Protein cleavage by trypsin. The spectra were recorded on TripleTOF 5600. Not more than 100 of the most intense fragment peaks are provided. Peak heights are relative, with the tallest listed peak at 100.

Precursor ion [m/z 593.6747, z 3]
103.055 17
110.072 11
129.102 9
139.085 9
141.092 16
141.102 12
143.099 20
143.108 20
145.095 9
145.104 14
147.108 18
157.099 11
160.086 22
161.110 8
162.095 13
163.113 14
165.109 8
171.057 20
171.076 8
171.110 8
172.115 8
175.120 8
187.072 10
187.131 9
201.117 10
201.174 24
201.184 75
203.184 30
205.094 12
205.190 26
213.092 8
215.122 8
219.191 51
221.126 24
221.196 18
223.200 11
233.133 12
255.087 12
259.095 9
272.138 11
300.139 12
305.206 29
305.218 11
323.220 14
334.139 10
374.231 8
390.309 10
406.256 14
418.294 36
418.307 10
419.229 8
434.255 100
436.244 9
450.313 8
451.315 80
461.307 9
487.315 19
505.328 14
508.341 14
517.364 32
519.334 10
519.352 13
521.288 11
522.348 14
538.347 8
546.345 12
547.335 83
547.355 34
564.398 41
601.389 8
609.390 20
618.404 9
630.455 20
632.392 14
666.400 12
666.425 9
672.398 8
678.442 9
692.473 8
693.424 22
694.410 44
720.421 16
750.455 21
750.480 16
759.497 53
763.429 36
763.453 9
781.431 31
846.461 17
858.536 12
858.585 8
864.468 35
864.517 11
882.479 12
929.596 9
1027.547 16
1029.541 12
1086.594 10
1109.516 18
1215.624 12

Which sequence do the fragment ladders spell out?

The precursor sits at m/z 593.6747 with charge 3+, so the neutral mass is 1778.002 Da.

Here is the y series, read from the C-terminus and starting from water plus a proton (19.018):
y1 451.315: +432.297 = K(+304.21)
y2 564.398: +113.083 = L/I
y4 750.455: +186.057 = perhaps A + D, or E + G (order unknown)
How far from the last y ion to MH+? 1028.55 = a stretch that the mass alone does not identify

b series (read from the N-terminus; start 1.007, a proton):
b1 434.255: +433.248 = E with the terminal +304.21
b2 547.335: +113.080 = L/I
b3 694.410: +147.075 = F
b4 781.431: +87.021 = S
b5 882.479: +101.048 = T
b6 1029.541: +147.062 = F
b? 1215.624: +186.083 = perhaps W, or A + D, or E + G, or S + V (order unknown)
Interval from the last b ion to the full peptide (MH+ less H2O): 545.37 = perhaps K(+304.21) + L/I (order unknown)

That gives (+304.21)-ELFSTF[186.083 Da]LK(+304.21); these steps do not settle the rest. Any L could be I.

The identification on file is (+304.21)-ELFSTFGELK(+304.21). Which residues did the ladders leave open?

Gap 186.083 -> GE (186.064)
Total: 1778.008 Da calculated, 1778.002 Da from the precursor.

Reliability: 0.99
Assigned peaks: b1 at 434.255, b2 at 547.335, y1 at 451.315, b3 at 694.410, y2 at 564.398, b4-H2O at 763.429, b5-H2O at 864.468, b4 at 781.431, y4 at 750.455, a1 at 406.256, a2 at 519.352, b5 at 882.479, b6 at 1029.541, a3 at 666.400, b8 at 1215.624, int. FGE at 334.139, b7 at 1086.594